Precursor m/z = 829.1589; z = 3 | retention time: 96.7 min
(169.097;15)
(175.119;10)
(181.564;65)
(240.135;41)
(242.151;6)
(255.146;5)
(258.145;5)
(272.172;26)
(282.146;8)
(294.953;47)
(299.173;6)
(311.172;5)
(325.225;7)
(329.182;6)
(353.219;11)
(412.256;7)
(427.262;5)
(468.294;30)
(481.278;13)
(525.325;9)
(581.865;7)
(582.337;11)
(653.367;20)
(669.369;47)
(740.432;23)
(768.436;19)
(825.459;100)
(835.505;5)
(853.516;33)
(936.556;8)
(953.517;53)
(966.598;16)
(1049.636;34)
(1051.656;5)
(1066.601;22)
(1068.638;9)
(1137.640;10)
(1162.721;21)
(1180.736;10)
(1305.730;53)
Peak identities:
- 175.119: y1 +R
- 272.172: y2 +P
- 468.294: y4 +PV
- 582.337: y5 +N
- 669.369: y6 +S
- 768.436: y7 +V
- 825.459: y8 +G
- 953.517: y9 +Q
- 1066.601: y10 +L
- 1137.640: y11 +A
- 1305.730: y13 +PA
- 653.367: y13^2
- 258.145: b3 +LGS
- 329.182: b4 +A
- 740.432: b7 +IQK[+42.0106]
- 853.516: b8 +I
- 427.262: b8^2
- 966.598: b9 +I
- 1180.736: b11 +TI
- 255.146: y2-NH3
- 240.135: b3-H2O
- 311.172: b4-H2O
- 835.505: b8-H2O
- 1049.636: b10-H2O
- 525.325: b10-H2O^2
- 1162.721: b11-H2O
- 581.865: b11-H2O^2
- 169.097: int. PA
- 242.151: int. IQ
- 299.173: int. QK[+42.0106]
- 353.219: int. IPAA
- 412.256: int. IQK[+42.0106]
- 481.278: int. PAALQ
Peptide call: LGSAIQK[+42.0106]IITIPAALQGVSNPVPR
Certainty: 99%
Elemental formula: C112H193N31O32; Calculated mass: 2484.4428 Da; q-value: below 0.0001; Taxon: Saccharomyces cerevisiae; Measured neutral mass: 2484.455 Da; Stretches of unproven order: L1-S3, I5-K7, T10-I11, P12-A13, P21-V22

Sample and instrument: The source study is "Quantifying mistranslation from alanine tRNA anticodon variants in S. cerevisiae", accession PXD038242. The specimen is from Saccharomyces cerevisiae. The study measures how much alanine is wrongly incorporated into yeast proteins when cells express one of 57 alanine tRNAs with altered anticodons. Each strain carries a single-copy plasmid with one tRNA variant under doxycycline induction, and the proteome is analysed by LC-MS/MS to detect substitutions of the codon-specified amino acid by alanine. Sample details: material: cells; medium: medium lacking leucine and uracil. The protease here was trypsin. For these measurements the instrument was Orbitrap Eclipse and fragmentation was done by HCD.